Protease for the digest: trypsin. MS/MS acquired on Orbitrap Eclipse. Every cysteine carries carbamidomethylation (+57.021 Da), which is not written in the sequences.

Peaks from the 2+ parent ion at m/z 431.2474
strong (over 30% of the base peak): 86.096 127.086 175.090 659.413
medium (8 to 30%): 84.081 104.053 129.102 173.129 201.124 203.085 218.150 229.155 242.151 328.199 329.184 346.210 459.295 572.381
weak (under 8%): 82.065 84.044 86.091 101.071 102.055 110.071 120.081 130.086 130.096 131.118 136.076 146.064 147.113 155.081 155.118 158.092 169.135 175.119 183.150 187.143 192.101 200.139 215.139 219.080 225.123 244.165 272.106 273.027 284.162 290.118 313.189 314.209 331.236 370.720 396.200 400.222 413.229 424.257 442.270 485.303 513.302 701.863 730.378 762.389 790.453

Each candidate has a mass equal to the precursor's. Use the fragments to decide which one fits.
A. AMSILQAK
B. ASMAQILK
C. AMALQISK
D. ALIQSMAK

A, i.e. AMSILQAK.

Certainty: 0.99
Matched peaks: y1 +K = 147.113; y2 +A = 218.150; y3 +Q = 346.210; y4 +L = 459.295; y5 +I = 572.381; y6 +S = 659.413; y7 +M = 790.453; b2 +AM = 203.085; b3 +S = 290.118; y1-H2O = 129.102; y1-NH3 = 130.086; y2-H2O = 200.139; y2-NH3 = 201.124; y3-H2O = 328.199; y3-NH3 = 329.184; y4-NH3 = 442.270; b3-H2O = 272.106; a2 = 175.090; internal MS = 219.080; internal LQ = 242.151; internal LQA = 313.189; internal SIL = 314.209; imm Q-NH3 = 84.044; imm K-NH3 = 84.081; imm L/I = 86.096; imm Q = 101.071; imm M = 104.053